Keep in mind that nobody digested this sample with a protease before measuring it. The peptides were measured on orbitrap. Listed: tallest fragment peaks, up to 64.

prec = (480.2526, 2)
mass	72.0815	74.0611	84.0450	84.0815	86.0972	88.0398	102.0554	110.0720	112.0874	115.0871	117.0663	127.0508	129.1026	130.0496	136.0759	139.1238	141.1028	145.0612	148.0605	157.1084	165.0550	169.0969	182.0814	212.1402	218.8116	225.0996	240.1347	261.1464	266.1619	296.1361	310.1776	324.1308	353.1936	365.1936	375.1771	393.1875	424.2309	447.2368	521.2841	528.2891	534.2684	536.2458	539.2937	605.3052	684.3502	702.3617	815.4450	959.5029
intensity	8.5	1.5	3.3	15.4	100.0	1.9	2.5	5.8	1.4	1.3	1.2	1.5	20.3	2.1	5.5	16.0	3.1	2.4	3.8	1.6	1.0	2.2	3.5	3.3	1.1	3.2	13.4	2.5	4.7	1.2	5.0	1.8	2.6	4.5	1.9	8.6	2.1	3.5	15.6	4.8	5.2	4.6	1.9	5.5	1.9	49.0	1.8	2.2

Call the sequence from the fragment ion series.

The precursor m/z of 480.2526 at charge 2+ translates to a neutral mass of 958.491 Da.

y series | from C-terminus | start H2O + H+ (19.018):
y1 182.0814: +163.0636 = Y
y2 310.1776: +128.0962 = K
y3 447.2368: +137.0592 = H
y4 534.2684: +87.0316 = S
y5 605.3052: +71.0368 = A
y6 702.3617: +97.0565 = P
y7 815.4450: +113.0833 = L/I
Last y -> MH+ (whole peptide): 144.05 = a gap that fits G + S (order open)

The steps fix (144.05 Da)LPASHKY, where a mass stands for residues that they leave open. Leu and Ile weigh the same, so both are written L.

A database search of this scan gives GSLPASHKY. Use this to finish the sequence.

- GS: calculated 144.053, observed 144.05
Calculated mass 958.487 Da; observed 958.491 Da.

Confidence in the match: near certain
Peaks accounted for: [(182.0814, "y1 +Y"), (310.1776, "y2 +K"), (447.2368, "y3 +H"), (534.2684, "y4 +S"), (605.3052, "y5 +A"), (702.3617, "y6 +P"), (815.4450, "y7 +L"), (145.0612, "b2 +GS"), (684.3502, "y6-18"), (127.0508, "b2-18"), (240.1347, "b3-18"), (117.0663, "a2"), (959.5029, "precursor"), (141.1028, "PA-28 internal"), (169.0969, "PA internal"), (225.0996, "SH internal"), (266.1619, "HK internal"), (296.1361, "ASH internal"), (353.1936, "SHK internal"), (393.1875, "PASH internal"), (424.2309, "ASHK internal"), (521.2841, "PASHK internal"), (84.0815, "immonium K-17"), (86.0972, "immonium L/I"), (110.0720, "immonium H"), (136.0759, "immonium Y")]